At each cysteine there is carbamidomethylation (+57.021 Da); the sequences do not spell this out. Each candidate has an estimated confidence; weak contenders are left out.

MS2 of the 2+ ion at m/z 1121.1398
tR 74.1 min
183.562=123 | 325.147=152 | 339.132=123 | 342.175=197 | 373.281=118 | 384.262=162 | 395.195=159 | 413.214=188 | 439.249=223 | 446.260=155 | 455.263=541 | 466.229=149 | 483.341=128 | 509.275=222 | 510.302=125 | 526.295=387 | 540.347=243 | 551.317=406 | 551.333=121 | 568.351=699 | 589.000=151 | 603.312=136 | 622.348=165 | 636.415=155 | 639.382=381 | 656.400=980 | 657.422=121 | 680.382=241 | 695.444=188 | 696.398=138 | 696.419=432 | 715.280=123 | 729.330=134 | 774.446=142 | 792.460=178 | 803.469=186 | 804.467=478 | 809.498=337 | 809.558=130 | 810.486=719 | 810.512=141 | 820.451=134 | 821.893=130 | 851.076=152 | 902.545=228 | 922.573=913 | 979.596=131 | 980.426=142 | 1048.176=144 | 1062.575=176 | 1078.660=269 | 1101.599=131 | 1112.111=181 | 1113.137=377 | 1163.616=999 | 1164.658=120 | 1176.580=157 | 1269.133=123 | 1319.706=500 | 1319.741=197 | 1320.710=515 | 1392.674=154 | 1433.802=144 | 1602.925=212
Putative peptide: LINGGIAGLIGVTCVFPIDLAK - almost certain, 99%
PTMs: only the fixed ones
Matched intensity: 49%
Source protein: Mitochondrial glutamate carrier 1 (SLC25A22, Q9H936)
Organism: Homo sapiens
Precursor neutral mass: 2240.265 Da
Interpreted peaks: 446.260 (y4) | 455.263 (b5) | 551.317 (b6-NH3) | 568.351 (b6) | 622.348 (b7-NH3) | 639.382 (b7) | 656.400 (y6) | 696.398 (b8) | 792.460 (b9-NH3) | 803.469 (y7) | 809.498 (b9) | 902.545 (y8) | 922.573 (b10) | 979.596 (b11) | 1062.575 (y9) | 1078.660 (b12) | 1112.111 (prec-H2O++) | 1163.616 (y10) | 1319.706 (y12) | 1320.710 (y12 isotope)

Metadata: Source organism: Homo sapiens. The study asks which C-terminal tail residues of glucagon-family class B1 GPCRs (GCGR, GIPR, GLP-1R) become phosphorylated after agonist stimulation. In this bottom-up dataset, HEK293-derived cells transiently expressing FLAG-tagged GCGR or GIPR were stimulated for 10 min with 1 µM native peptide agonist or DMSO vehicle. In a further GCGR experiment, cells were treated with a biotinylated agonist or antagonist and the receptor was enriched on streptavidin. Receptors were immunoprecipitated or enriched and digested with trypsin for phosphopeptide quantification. The sample: strain: FreeStyle 293-F; material: cells; treatment: biotinylated GCGR antagonist; dose: 1 µM; time: 10 min. Proteolytic enzyme: trypsin.